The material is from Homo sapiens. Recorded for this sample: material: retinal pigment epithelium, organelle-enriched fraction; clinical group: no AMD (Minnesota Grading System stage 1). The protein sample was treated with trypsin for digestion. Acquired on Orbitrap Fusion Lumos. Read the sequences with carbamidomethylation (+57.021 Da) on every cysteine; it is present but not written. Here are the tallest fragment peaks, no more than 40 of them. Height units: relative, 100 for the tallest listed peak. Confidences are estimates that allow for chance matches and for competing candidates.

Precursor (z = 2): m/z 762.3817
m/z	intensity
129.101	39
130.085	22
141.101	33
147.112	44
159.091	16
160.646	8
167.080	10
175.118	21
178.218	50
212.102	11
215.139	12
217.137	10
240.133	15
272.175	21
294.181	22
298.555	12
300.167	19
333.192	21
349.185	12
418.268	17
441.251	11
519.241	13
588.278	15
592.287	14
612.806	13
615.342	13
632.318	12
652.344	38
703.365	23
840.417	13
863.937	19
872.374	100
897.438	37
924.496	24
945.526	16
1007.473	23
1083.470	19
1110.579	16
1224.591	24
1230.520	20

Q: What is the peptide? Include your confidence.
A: LWNNVGHALENEK
Probability: 0.99

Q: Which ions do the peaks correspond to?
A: y1 = 147.112 | y4 = 519.241 | y5 = 632.318 | y6 = 703.365 | y7 = 840.417 | y8 = 897.438 | y11 = 1224.591 | y11++ = 612.806 | b2 = 300.167 | y1-H2O = 129.101 | y1-NH3 = 130.085 | a2 = 272.175 | imm(W) = 159.091

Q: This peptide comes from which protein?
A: Protein O-mannosyl-transferase TMTC3 (TMTC3, Q6ZXV5), residues 448 to 460.

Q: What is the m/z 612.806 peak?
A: m/z: 612.806 | Ion: y11++ | Description: the last 11 residues (NNVGHALENEK), charge 2+